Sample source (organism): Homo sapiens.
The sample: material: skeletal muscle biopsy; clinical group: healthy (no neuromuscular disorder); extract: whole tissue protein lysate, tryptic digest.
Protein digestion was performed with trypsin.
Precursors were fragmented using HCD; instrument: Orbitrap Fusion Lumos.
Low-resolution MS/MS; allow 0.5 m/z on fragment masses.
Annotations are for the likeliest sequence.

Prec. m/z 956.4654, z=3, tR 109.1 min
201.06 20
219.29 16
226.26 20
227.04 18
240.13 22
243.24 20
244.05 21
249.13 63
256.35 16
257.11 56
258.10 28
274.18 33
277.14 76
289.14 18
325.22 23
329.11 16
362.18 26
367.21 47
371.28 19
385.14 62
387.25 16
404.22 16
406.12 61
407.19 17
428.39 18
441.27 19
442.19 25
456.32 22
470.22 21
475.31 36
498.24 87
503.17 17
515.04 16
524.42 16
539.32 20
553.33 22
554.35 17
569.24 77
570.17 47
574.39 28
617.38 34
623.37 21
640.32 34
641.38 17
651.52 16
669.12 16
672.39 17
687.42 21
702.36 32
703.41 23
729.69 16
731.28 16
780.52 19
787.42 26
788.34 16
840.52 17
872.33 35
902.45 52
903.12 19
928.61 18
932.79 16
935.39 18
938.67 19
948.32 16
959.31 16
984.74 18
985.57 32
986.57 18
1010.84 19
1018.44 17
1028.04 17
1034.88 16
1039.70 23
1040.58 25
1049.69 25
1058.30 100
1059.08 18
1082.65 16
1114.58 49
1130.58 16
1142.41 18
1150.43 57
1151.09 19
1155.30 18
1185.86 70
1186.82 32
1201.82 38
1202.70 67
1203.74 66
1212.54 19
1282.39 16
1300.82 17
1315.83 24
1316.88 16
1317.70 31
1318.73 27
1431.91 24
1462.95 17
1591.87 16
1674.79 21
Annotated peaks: 257.11 [b2]; 385.14 [b3]; 404.22 [y3]; 470.22 [a4]; 498.24 [b4]; 503.17 [y4]; 569.24 [b5]; 617.38 [y5]; 640.32 [b6]; 641.38 [b6 13C]; 780.52 [y13(2+)]; 787.42 [y7]; 788.34 [y7 13C]; 902.45 [y8]; 1058.30 [y18(2+)]; 1114.58 [y19(2+)]; 1150.43 [y20(2+)]; 1185.86 [y21(2+)]; 1202.70 [y10]; 1317.70 [y11]; 1318.73 [y11 13C]
What it could be:
1) [+27.9949]-VEQIAAIAQELNELDYHDAVNVNDR (prob. 85%)
PTMs: formylation on the N-terminus
Precursor mass error: +0.4 ppm
Explained intensity: 33%
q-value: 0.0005
Protein match: Alpha-actinin-2 (ACTN2, P35609)
Neutral mass: 2866.374 Da